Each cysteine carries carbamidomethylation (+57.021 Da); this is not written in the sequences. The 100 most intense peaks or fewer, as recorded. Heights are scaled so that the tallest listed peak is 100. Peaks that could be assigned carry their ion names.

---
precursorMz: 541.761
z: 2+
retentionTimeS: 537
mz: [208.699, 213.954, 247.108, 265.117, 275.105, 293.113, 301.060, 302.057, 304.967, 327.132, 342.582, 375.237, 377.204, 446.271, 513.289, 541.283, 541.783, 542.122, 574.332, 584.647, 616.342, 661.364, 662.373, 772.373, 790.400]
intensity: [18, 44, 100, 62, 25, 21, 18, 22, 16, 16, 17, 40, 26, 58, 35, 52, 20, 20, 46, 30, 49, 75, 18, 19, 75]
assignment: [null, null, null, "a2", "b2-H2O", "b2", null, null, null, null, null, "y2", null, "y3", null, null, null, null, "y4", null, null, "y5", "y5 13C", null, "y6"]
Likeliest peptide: EYESQAK(lac)R
Confidence: 90%
Mods: lactylation on K7
Chemical formula: C45H71N13O18
Calculated monoisotopic mass: 1081.5040 Da
Matched intensity: 46%
Bonds covered: 5 of 7
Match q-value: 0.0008
Protein match: Heterogeneous nuclear ribonucleoprotein L-like (HNRNPLL, Q8WVV9)
Precursor neutral mass: 1081.507 Da

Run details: Source organism: Homo sapiens. The sample: strain: HepG2; material: cells; health: hepatoblastoma; genotype: wild type; extract: lysine lactylation peptide enrichment (pan anti-Kla). Enzyme used for proteolysis: trypsin. Precursors were fragmented using HCD; instrument: Q Exactive HF.